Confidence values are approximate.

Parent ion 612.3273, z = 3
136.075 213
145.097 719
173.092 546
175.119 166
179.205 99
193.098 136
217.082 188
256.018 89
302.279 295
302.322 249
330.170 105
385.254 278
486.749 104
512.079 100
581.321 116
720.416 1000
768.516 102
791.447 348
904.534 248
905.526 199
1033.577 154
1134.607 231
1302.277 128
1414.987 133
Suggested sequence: TATDIAQTELAPTHPIR (confidence 99%)
Calculated mass: 1833.9585 Da
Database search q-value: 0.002
Precursor neutral mass: 1833.960 Da
Identified fragments: 720.42: y_6 | 145.10: a_2 | 173.09: b_2 | 791.45: y_7 | 385.25: y_3 | 904.53: y_8 | 1134.61: y_10 | 217.08: int(TD) | 175.12: y_1 | 1033.58: y_9

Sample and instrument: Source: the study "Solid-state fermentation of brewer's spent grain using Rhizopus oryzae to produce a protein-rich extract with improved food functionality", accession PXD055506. Species in the dataset: Hordeum vulgare and Rhizopus arrhizus. Sample conditions: treatment: solid-state fermentation with Rhizopus oryzae; material: brewer's spent grain. The enzyme used for digestion was trypsin. MS2 spectra: HCD, acquired on Q Exactive HF.